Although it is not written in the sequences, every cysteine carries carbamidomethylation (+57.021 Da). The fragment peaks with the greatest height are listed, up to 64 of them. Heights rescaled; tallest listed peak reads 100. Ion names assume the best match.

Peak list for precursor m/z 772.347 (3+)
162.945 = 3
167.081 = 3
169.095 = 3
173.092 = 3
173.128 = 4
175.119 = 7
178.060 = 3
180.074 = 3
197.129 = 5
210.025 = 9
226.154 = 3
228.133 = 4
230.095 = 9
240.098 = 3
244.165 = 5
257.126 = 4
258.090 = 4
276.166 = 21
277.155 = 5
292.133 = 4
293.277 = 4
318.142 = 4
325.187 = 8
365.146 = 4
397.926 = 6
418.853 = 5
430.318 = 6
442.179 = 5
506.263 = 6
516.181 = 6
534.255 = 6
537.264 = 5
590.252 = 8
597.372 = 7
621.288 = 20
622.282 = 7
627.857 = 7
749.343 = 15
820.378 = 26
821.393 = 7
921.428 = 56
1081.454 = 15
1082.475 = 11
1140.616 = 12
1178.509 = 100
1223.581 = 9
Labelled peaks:
* 173.092 = int. TA
* 175.119 = y1
* 197.129 = b2-H2O
* 230.095 = int. PC-CO
* 258.090 = int. PC
* 276.166 = y2
* 277.155 = int. YL
* 325.187 = b3-H2O
* 506.263 = b4
* 534.255 = y4
* 621.288 = y5
* 749.343 = y6
* 820.378 = y7
* 921.428 = y8
* 1081.454 = y9
* 1178.509 = y10
ID: ITQYLDTNGMPCTAQSEETR, probability 99%
Modifications: only the fixed ones; Share of listed intensity explained: 65%; Order taken from the database: I1-Y4, L5-M10

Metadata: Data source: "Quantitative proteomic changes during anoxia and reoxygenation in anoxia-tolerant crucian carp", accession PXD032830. The sample: organism: Carassius carassius. Peptides were produced with trypsin as the protease. The spectra were recorded on Q Exactive.